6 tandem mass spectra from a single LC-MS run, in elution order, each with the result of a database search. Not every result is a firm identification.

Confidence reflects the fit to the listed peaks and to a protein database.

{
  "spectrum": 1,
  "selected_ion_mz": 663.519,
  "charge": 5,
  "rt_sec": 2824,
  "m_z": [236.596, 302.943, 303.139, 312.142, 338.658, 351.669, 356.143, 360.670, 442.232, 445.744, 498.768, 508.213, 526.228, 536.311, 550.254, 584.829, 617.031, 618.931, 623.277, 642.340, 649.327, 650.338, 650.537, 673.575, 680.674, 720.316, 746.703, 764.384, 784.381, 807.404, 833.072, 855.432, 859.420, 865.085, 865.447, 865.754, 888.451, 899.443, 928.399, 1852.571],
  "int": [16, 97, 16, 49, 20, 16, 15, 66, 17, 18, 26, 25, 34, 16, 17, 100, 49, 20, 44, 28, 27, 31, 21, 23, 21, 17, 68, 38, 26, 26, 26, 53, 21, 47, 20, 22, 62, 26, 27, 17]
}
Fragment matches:
584.829  y11^2+
746.703  y21^3+
360.670  b7^2+
855.432  y16^2+
312.142  b6^2+
865.085  y24^3+
623.277  b6
526.228  b5
642.340  y12^2+
508.213  b5-18
680.674  y19^3+
442.232  int PTDK
550.254  int PPPEE
303.139  b6-18^2+
351.669  b7-18^2+
356.143  int PEE
Matches:
1) SEHTAPPPEEPTDKSPEAEDPLGVERTPSGR at M+1 90%
Theoretical neutral mass: 3311.5542 Da | Cleavages seen: 8 of 30 | Order not fixed by the main ion series: S1-A5, P8-E10, P11-T12, D13-S15, P16-E19, P21-R31

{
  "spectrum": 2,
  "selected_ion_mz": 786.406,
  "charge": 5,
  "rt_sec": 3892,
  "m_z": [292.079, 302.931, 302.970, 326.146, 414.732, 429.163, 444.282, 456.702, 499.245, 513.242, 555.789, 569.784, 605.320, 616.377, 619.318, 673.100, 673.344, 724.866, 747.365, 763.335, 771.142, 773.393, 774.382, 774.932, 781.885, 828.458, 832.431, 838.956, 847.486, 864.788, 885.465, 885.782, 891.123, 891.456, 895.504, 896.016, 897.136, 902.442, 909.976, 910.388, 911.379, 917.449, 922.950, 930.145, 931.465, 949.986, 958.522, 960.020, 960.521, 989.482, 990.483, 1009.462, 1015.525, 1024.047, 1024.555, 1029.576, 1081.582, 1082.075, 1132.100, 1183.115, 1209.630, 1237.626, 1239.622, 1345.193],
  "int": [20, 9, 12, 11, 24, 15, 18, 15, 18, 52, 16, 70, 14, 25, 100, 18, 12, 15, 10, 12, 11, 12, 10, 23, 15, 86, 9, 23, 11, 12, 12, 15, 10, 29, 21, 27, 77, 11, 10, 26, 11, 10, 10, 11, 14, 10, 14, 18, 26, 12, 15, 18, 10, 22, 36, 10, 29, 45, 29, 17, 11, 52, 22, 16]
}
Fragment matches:
619.318  b11^2+
828.458  y7
897.136  y23^3+
569.784  b10^2+
513.242  b9^2+
1237.626  b11
1082.075  y18^2+ isotope
1024.555  y27^3+
1081.582  y18^2+
1132.100  y19^2+
960.521  y16^2+ isotope
616.377  y5
414.732  y7^2+
838.956  y14^2+
774.932  y13^2+
1024.047  y17^2+
1239.622  y21^2+
895.504  y15^2+
292.079  b2
960.020  y16^2+
1345.193  y23^2+
781.885  b14^2+
724.866  b13^2+
456.702  b8^2+
864.788  y22^3+
930.145  y24^3+
326.146  int PNN
1209.630  a11
1015.525  y17-17^2+
Matches:
1) MC(+57.02)VGNRHGLLVPNNTTDQELQHIRNSLPDTVQIR at M+2 99%
Theoretical neutral mass: 3924.9799 Da | Cleavages seen: 18 of 33 | Order not fixed by the main ion series: M1-C2, V3-H7, H22-L27, P28-D29, T30-R34

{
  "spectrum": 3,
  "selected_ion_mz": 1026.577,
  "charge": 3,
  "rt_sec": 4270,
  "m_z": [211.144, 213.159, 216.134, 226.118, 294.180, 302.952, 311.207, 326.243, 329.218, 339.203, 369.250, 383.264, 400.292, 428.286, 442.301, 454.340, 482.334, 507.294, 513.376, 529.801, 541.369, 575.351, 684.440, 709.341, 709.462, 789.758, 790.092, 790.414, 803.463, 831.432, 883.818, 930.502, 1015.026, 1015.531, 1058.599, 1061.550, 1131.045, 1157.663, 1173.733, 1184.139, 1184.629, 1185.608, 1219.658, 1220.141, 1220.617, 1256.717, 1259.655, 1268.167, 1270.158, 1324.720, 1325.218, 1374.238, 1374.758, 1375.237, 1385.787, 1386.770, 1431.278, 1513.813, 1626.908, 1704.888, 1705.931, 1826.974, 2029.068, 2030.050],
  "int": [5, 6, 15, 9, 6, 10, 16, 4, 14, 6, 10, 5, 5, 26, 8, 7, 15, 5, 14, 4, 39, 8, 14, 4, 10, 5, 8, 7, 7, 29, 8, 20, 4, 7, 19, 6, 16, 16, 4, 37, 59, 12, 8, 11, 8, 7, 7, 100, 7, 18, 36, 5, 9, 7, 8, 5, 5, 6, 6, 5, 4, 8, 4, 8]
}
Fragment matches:
1268.167  y24^2+
541.369  b5
1184.139  y22^2+
1325.218  y25^2+ isotope
831.432  y8
428.286  b4
930.502  y9
1058.599  y10
1324.720  y25^2+
311.207  b3-18
1157.663  y11
216.134  b2
329.218  b3
513.376  a5
709.462  b7
226.118  int PQ
1826.974  y17
1385.787  y13
1219.658  y23^2+
454.340  int KLVL
1256.717  y12
1015.531  y19^2+ isotope
1259.655  y24-17^2+
213.159  int LV
1626.908  y15
1513.813  y14
339.203  int PQI
400.292  a4
507.294  int PAPQI
1374.238  y26^2+
211.144  int LP
2029.068  y19
1015.026  y19^2+
529.801  y10^2+
326.243  int LVL
Matches:
1) SKLVLPAPQISDAELQEVVKVGQASEIAR at M+2 99%
Theoretical neutral mass: 3074.6976 Da | Cleavages seen: 16 of 28 | Order not fixed by the main ion series: S1-K2, P8-I10, S11-D12, A13-E14, G22-R29

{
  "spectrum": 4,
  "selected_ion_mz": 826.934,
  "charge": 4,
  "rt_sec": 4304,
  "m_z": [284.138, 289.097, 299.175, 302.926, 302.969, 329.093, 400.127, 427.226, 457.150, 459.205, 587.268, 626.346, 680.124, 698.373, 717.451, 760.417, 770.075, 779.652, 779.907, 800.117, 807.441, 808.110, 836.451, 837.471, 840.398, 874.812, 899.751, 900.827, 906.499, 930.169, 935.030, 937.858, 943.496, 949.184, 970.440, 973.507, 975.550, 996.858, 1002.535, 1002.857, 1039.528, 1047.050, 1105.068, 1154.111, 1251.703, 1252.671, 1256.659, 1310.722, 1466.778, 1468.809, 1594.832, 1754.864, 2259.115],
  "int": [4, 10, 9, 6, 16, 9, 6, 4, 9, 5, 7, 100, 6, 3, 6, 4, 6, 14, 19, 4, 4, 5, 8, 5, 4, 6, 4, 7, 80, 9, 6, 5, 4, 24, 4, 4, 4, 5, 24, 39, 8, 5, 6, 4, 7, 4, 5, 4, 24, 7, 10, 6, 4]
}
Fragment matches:
626.346  y12^2+
906.499  y26^3+
949.184  y28^3+
1002.535  y29^3+
289.097  int QC(+57.02)
299.175  b3
930.169  y27^3+
836.451  y24^3+
1251.703  y12
587.268  b6
459.205  b4
1047.050  y20^2+
1252.671  b25^2+
1310.722  y25^2+
807.441  y23^3+
1154.111  y22^2+
698.373  y20^3+
Matches:
1) GLQC(+57.02)GAPLSLVDLAGSERLDPGLALGPGERER at M+1 90%
Theoretical neutral mass: 3302.7041 Da | Cleavages seen: 11 of 31 | Order not fixed by the main ion series: G1-Q3, V11-D12, L13-D20, P21-L25, G26-R32

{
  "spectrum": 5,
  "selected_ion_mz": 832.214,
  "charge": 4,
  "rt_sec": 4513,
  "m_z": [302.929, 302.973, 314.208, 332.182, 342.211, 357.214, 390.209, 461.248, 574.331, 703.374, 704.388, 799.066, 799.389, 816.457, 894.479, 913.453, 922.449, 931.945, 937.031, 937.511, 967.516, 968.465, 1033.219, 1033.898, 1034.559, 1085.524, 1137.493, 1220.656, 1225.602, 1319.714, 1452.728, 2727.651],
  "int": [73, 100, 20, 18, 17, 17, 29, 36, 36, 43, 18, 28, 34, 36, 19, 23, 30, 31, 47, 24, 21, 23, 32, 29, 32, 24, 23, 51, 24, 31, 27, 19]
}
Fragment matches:
1220.656  y11
937.031  y17^2+
703.374  y6
461.248  y4
574.331  y5
816.457  y7
1033.219  y28^3+
390.209  y3
314.208  b3
Matches:
1) ILSILSQHINSNMPQSLKVGSFIIELASQR at M+2 80%
2) ILSILSQHIN(+0.98)SNMPQSLKVGSFIIELASQR at M+1 5%
Either deamidation, or the instrument picked a heavier isotope.

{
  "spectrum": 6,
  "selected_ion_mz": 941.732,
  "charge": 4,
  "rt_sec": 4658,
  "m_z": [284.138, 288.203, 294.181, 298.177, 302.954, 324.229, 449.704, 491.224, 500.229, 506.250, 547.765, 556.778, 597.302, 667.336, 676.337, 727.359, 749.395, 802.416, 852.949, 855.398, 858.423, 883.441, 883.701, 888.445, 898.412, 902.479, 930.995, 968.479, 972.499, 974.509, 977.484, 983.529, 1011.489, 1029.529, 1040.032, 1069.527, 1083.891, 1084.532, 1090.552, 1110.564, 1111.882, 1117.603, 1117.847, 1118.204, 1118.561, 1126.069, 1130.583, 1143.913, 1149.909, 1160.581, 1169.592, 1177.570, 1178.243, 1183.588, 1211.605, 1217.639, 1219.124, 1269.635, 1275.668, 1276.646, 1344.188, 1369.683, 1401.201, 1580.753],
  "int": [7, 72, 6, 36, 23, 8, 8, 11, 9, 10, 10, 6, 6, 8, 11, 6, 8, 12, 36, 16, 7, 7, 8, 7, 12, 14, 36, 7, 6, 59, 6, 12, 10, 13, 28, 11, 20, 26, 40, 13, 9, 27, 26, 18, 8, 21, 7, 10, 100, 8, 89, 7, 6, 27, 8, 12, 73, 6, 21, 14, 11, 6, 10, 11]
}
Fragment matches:
1149.909  y32^3+
1169.592  y22^2+
1219.124  y23^2+
288.203  y2
974.509  y18^2+
1090.552  y20^2+
930.995  y17^2+
298.177  b3-18
852.949  y15^2+
1040.032  y19^2+
1183.588  y33^3+
1126.069  y21^2+
1275.668  y24^2+
1083.891  y30^3+
902.479  y16^2+
1029.529  y29^3+
802.416  y14^2+
1344.188  y25^2+
1401.201  y26^2+
1160.581  y22-18^2+
727.359  y20^3+
Matches:
1) LTTPTYGDLNHLVSATMSGVTTSLRFP(+15.99)GQLNADLR at M+1 99%
Theoretical neutral mass: 3761.9047 Da | Cleavages seen: 18 of 34 | Order not fixed by the main ion series: L1-T2, P4-T5, G7-L9, T22-D33, L34-R35

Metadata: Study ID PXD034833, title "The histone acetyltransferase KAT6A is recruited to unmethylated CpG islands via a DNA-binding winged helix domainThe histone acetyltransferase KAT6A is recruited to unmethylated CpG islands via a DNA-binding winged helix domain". The sample under study is from Homo sapiens. Affinity purification–mass spectrometry to identify interaction partners of the histone acetyltransferase KAT6A. FLAG-HA-tagged wild-type KAT6A, a winged helix WH1 KQ-AA DNA-binding mutant and a FLAG-HA-GFP control were stably expressed in HEK293 cells and immunoprecipitated, in biological triplicates. Conditions of this sample: strain: HEK293; material: cells; extract: FLAG immunoprecipitation. Digestion enzyme: trypsin. Note that the data were acquired on Q Exactive HF with HCD fragmentation.